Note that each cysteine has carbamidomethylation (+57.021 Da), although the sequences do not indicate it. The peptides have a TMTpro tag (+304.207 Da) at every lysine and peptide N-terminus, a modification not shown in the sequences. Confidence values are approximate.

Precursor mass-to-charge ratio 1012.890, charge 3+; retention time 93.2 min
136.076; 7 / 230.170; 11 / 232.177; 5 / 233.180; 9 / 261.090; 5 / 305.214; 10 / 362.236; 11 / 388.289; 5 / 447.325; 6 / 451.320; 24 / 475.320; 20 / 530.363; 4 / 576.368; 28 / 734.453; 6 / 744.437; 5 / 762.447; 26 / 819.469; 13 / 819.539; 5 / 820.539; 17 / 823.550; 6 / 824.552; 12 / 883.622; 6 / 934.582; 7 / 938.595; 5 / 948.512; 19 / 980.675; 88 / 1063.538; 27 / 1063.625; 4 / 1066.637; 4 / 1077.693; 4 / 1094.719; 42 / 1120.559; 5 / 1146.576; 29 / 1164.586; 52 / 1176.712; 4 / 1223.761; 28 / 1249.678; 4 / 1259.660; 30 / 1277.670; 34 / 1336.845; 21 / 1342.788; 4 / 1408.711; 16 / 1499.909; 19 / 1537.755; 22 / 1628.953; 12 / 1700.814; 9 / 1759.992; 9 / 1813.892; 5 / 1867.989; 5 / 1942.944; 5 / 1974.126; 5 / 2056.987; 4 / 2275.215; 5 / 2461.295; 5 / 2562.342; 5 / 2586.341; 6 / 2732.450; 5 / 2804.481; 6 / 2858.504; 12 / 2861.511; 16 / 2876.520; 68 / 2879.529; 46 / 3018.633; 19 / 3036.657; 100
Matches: {"GITWGEDTLMEYLENPKK": "high, 99%"}
PTMs: only the fixed ones; Elemental formula: C119[13C]21H221N25[15N]6O40S; Bonds covered: 17 of 17; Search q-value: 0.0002; Neutral mass: 3035.648 Da
Annotation: 136.076 [imm Y], 261.090 [internal ME], 305.214 [tag ion], 362.236 [b1], 447.325 [a2], 451.320 [y1], 475.320 [b2], 530.363 [internal PK], 576.368 [b3], 734.453 [a4], 744.437 [b4-H2O], 762.447 [b4], 819.469 [b5], 883.622 [y2], 948.512 [b6], 980.675 [y3], 1063.538 [b7], 1077.693 [y4-NH3], 1094.719 [y4], 1146.576 [b8-H2O], 1164.586 [b8], 1223.761 [y5], 1249.678 [a9], 1259.660 [b9-H2O], 1277.670 [b9], 1336.845 [y6], 1408.711 [b10], 1499.909 [y7], 1537.755 [b11], 1628.953 [y8], 1700.814 [b12], 1759.992 [y9], 1813.892 [b13], 1942.944 [b14], 1974.126 [y11], 2056.987 [b15], 2275.215 [y14], 2461.295 [y15], 2562.342 [y16], 2586.341 [b17], 3036.657 [prec]

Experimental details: Taxon: Rattus norvegicus. Recorded for this sample: material: hippocampus; time: aged (70 weeks old at start); tmt mix: ethanol gavage and water gavage rats; fraction: 7. Digestion: trypsin. What were the spectra measured on? Q Exactive HF.